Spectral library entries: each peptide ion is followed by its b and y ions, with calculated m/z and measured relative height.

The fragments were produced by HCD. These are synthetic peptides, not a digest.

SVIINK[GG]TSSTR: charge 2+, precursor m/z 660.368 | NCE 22
175.119 5 y1
187.108 22 b2
276.167 5 y2
300.192 48 b3
363.199 9 y3
413.276 19 b4
450.231 15 y4
454.233 8 y7++
510.775 43 y8++
527.319 5 b5
551.278 44 y5
567.317 100 y9++
616.852 3 y10++
769.457 12 b6
793.416 21 y6
870.504 6 b7
907.459 69 y7
957.536 5 b8
1020.543 51 y8
1133.627 19 y9
1145.616 3 b10

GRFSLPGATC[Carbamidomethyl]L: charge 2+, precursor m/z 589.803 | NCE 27
132.102 8 y1
214.130 1 b2
292.133 69 y2
329.687 2 b6++
358.198 1 b7++
393.180 22 y3
393.716 19 b8++
444.240 17 b9++
448.230 6 b4
521.239 1 y5
524.256 9 b10++
561.314 100 b5
618.292 80 y6
658.367 4 b6
715.389 12 b7
731.376 3 y7
786.426 61 b8
887.473 81 b9
1047.504 15 b10

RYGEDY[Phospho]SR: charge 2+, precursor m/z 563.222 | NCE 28
175.119 29 y1
262.151 7 y2
320.172 48 b2
377.193 6 b3
505.181 96 y3
506.236 26 b4
620.208 30 y4
621.263 100 b5
806.272 61 y6
864.292 25 b6
951.324 30 b7
969.335 70 y7

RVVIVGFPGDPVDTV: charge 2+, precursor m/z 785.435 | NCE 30
118.086 3 y1
219.134 20 y2
256.177 1 b2
334.161 4 y3
355.245 6 b3
468.329 12 b4
520.798 3 b10++
530.282 28 y5
567.398 24 b5
569.324 13 b11++
624.419 12 b6
726.896 4 b14++
771.488 100 b7
799.383 41 y8
925.562 6 b9
1003.473 2 y10
1040.589 81 b10
1137.641 2 b11
1236.710 21 b12
1351.737 14 b13